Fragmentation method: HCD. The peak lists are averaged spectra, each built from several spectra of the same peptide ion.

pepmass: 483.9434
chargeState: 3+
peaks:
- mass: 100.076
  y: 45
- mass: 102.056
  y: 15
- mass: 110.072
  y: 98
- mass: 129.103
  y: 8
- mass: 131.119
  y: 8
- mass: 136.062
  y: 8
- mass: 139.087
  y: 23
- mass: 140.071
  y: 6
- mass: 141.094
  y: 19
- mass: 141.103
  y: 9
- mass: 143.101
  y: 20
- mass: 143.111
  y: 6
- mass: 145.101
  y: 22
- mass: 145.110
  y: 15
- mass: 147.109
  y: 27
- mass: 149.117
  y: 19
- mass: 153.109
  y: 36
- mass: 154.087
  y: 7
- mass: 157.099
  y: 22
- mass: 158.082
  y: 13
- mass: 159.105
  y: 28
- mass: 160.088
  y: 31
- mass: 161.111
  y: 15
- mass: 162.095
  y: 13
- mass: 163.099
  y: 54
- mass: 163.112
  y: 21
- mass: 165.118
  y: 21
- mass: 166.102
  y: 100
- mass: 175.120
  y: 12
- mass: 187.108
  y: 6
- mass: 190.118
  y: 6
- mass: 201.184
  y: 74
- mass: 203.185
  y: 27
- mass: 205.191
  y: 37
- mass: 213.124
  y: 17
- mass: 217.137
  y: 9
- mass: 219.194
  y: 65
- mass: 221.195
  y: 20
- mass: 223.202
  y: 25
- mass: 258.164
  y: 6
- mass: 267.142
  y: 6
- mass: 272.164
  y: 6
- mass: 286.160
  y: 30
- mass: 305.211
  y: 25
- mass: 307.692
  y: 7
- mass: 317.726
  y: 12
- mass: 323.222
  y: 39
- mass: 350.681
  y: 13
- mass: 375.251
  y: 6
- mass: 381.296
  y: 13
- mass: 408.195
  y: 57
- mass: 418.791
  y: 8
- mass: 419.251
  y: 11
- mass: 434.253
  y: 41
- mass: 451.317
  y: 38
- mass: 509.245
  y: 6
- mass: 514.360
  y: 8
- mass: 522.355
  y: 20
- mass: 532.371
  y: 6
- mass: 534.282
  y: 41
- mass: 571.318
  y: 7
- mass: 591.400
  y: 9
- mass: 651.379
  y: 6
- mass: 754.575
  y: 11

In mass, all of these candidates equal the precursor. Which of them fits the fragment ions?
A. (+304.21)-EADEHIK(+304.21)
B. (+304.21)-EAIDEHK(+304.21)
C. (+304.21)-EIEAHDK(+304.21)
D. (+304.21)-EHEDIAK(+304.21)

Chosen: D ((+304.21)-EHEDIAK(+304.21)).

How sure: almost certain
Assignments: 451.32 = y1; 522.36 = y2; 434.25 = b1; 571.32 = b2; 286.16 = b2(2+); 350.68 = b3(2+); 408.20 = b4(2+); 102.06 = immonium E; 110.07 = immonium H; 305.21 = whole tag